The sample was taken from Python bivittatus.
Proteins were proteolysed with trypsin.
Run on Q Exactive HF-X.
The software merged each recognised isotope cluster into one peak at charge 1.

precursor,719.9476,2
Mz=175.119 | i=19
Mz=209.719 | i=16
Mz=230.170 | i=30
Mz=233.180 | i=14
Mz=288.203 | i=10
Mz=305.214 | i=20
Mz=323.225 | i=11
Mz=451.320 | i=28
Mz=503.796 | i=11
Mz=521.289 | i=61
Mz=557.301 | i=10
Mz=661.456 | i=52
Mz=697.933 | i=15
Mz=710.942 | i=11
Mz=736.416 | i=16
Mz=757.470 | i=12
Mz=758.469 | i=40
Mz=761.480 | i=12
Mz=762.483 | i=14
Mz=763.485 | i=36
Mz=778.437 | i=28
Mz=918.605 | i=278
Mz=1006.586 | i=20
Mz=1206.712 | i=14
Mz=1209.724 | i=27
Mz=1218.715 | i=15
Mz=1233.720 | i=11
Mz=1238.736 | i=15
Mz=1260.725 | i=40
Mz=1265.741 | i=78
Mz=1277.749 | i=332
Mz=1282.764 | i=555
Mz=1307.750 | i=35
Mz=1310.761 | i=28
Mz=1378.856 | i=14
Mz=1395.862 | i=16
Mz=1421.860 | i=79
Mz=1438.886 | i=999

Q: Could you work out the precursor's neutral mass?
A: Neutral mass: 1437.881 Da; formula: (m/z − 1.00728) × 2.

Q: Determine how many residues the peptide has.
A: 7 amino acid residues.

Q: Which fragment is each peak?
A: 451.32 y1; 661.46 y3; 918.61 y5; 521.29 b2; 778.44 b4; 710.94 p-H2O^2; 1438.89 p; 305.21 intact tag

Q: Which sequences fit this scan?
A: (+304.21)-TDTRPLK(+304.21) (prob. 98%)

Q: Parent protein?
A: Mitochondrial fission regulator (MTFR1L, A0A9F2RE10), residues 78 to 84.

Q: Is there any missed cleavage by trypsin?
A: Zero missed sites.

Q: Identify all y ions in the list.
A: y1, y3 and y5.